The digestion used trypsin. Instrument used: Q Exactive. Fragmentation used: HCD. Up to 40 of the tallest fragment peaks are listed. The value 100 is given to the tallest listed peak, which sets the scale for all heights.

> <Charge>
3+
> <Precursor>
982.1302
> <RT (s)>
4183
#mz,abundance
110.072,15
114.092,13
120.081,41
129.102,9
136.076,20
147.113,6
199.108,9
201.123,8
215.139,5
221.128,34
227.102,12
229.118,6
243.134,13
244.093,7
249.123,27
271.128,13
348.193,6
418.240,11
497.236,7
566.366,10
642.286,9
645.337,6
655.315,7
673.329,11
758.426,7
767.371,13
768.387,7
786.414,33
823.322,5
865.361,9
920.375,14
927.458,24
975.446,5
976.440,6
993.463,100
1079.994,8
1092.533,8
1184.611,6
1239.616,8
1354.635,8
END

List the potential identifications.
TFVTSHLPPGFNEYDFVPESFDRDK
Estimated confidence: almost certain, 99%

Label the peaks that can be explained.
110.072 immonium H
120.081 immonium F
129.102 y1-18
136.076 immonium Y
147.113 y1
199.108 internal PE-28
201.123 internal VT
221.128 a2
227.102 internal PE
244.093 internal NE
249.123 b2
348.193 b3
418.240 y3
497.236 y8^2+
642.286 internal PPGFNE
645.337 a6
655.315 b6-18
673.329 b6
767.371 y6
786.414 b7
975.446 y8-18
976.440 y8-18 M+1
993.463 y8
1079.994 y18^2+
1092.533 y9
1184.611 b11
1354.635 y11

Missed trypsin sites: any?
Total missed: 1 (after R23).

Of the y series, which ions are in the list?
y1, y3, y6, y8, y9, y11 and y18.

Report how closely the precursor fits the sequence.
Theory gives m/z 982.1311; the error is then -0.9 ppm.

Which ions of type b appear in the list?
b2, b3, b6, b7 and b11.